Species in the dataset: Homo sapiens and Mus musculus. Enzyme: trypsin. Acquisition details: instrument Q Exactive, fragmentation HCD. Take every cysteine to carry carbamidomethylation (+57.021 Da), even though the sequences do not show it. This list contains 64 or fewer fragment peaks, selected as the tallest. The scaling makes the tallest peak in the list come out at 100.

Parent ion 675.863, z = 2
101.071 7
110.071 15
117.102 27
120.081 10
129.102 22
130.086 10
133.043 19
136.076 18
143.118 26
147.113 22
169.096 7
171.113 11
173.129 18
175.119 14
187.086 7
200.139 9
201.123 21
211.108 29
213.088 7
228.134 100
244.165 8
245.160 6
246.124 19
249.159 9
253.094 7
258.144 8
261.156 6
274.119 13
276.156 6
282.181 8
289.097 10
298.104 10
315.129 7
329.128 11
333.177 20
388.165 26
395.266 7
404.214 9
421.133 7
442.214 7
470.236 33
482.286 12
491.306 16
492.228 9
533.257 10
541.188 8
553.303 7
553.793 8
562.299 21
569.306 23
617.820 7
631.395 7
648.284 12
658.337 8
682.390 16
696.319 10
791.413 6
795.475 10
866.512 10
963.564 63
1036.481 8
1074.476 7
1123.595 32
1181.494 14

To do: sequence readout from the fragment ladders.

The uncharged mass of the precursor at m/z 675.863 (2+) is 1349.711 Da.

Here is the y series, read from the C-terminus and starting from water plus a proton (19.018):
y1 147.113: +128.095 = K
y2 276.156: +129.043 = E
y3 333.177: +57.021 = G
y4 470.236: +137.059 = H
y5 569.306: +99.070 = V
y6 682.390: +113.084 = L/I
y7 795.475: +113.085 = L/I
y8 866.512: +71.037 = A
y9 963.564: +97.052 = P
y10 1123.595: +160.031 = C(+57.02)
How far from the last y ion to MH+? 227.12 = perhaps A + R, or L/I + N, or Q + V (order unknown)

Reading from the N-terminal end, the b series starts at a proton (1.007):
b2 228.134: +227.127 = perhaps A + R, or L/I + N, or Q + V (order unknown)
b3 388.165: +160.031 = C(+57.02)

Partial sequence: [227.127 Da]CPALLVHGEK. Leu and Ile weigh the same, so both are written L.

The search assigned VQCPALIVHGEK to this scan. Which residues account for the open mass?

227.127 = VQ (calculated 227.127)
Calculated mass 1349.713 Da; observed 1349.711 Da.

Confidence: 99%
Peak labels:
ion	m/z
y1	147.11
y2	276.16
y3	333.18
y4	470.24
y5	569.31
y6	682.39
y7	795.48
y8	866.51
y9	963.56
y9 2+	482.29
y10	1123.60
y10 2+	562.30
b2	228.13
b3	388.17
y1-H2O	129.10
y1-NH3	130.09
y2-H2O	258.14
y10-NH3 2+	553.79
y11-NH3 2+	617.82
b2-NH3	211.11
a2	200.14
internal PA	169.10
internal PAL	282.18
internal QC	289.10
internal CPA	329.13
internal PALI	395.27
internal CPAL	442.21
internal PALIVH	631.40
imm(Q)	101.07
imm(H)	110.07
imm(C(cam))	133.04